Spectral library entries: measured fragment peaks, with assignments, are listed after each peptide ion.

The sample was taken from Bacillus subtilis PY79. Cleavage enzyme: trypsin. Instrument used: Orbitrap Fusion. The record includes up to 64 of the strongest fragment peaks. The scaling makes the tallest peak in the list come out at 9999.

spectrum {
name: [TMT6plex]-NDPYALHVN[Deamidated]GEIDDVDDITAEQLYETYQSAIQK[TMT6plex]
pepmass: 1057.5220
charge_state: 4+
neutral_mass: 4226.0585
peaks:
(2112.958, 9999) (b17)
(1783.836, 6567) (b14)
(259.268, 4636)
(459.241, 4528) (b2)
(1040.537, 3518) (b7)
(1440.696, 3415) (b11)
(504.336, 3293) (y2)
(903.478, 3274) (b6)
(775.490, 2510) (y5)
(376.277, 2468) (y1)
(1997.931, 2458) (b16)
(790.395, 2169) (b5)
(1668.810, 2041) (b13)
(1139.604, 2020) (b8)
(617.420, 2001) (y3)
(1254.634, 1888) (b9)
(230.171, 1777) (tag ion)
(1882.904, 1620) (b15)
(136.076, 1559) (immonium Y)
(1553.783, 1515) (b12)
(688.457, 1462) (y4)
(2309.075, 1294) (b19-H2O)
(2226.038, 1258) (b18)
(2327.092, 1071) (b19)
(1066.610, 979) (y7)
(2094.948, 970) (b17-H2O)
(1167.657, 951) (y8)
(110.072, 890) (immonium H)
(1765.828, 654) (b14-H2O)
(903.554, 644) (y6)
(719.358, 615) (b4)
(1012.543, 587) (a7)
(487.309, 577) (y2-NH3)
(1296.701, 547) (y9)
(886.525, 513) (y6-NH3)
(240.099, 500) (int. EQ-H2O)
(1459.761, 488) (y10)
(226.119, 460)
(258.109, 460) (int. EQ)
(875.483, 453) (a6)
(1311.654, 449) (b10)
(1654.720, 437)
(173.092, 423) (int. TA)
(101.071, 416) (immonium Q)
(762.400, 411) (a5)
(376.152, 385) (int. DPY)
(120.081, 362)
(892.924, 347)
(744.305, 346)
(293.114, 341) (int. YE)
(777.897, 338)
(2198.039, 332) (a18)
(197.129, 314)
(249.160, 313)
(237.124, 310) (int. TY-CO)
(155.082, 306) (int. TA-H2O)
(201.088, 305) (int. AE)
(292.130, 302) (int. YQ)
(1979.928, 302) (b16-H2O)
(1412.697, 295) (a11)
(344.214, 285) (b1)
(1525.787, 283) (a12)
(265.119, 277) (int. TY)
(145.097, 263) (int. TA-CO)
}
Conf.: very strong, 99%